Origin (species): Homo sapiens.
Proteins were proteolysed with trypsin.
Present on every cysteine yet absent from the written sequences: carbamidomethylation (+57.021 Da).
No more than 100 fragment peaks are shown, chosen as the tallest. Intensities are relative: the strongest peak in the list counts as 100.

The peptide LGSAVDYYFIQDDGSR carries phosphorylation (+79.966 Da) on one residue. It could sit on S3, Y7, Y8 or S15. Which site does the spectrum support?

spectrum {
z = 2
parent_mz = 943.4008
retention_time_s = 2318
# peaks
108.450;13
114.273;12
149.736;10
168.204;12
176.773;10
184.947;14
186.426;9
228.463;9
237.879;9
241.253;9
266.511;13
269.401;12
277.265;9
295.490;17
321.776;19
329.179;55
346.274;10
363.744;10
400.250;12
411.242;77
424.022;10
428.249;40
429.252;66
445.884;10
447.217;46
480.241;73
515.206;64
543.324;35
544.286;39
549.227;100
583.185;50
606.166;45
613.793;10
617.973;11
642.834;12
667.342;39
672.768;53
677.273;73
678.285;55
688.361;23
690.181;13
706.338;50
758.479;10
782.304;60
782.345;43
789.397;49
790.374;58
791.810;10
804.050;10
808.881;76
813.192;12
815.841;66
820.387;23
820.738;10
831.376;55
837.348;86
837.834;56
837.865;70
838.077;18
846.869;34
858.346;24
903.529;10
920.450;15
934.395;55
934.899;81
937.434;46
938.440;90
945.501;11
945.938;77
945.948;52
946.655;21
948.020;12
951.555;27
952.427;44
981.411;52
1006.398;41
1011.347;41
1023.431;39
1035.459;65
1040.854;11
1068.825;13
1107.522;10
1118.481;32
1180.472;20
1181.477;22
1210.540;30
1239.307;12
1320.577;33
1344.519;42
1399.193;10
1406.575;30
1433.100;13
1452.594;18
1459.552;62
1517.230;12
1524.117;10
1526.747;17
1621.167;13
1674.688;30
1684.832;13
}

On the basis of b7 at 706.338 and y9 at 1180.472, the site that fits is Y8, not Y7. b4 at 329.179, b5 at 428.249 and b7 at 706.338 will fit Y8 but will not fit S3. The fragment evidence, y5 at 549.227, y6 at 677.273 and y7 at 790.374, agrees with Y8 but not with S15. LGSAVDYY[Phospho]FIQDDGSR, with Y8 as the site.

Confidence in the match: highly likely
Matched peaks: y5 (549.227) | precursor-NH3^2 (934.899) | y6 (677.273) | y7 (790.374) | b4 (329.179) | precursor-H2O^2 (934.395) | b7 (706.338) | y8 (937.434) | b5 (428.249) | b11-NH3 (1320.577) | y14^2 (858.346) | y9 M+1 (1181.477) | y9 (1180.472) | b12 (1452.594)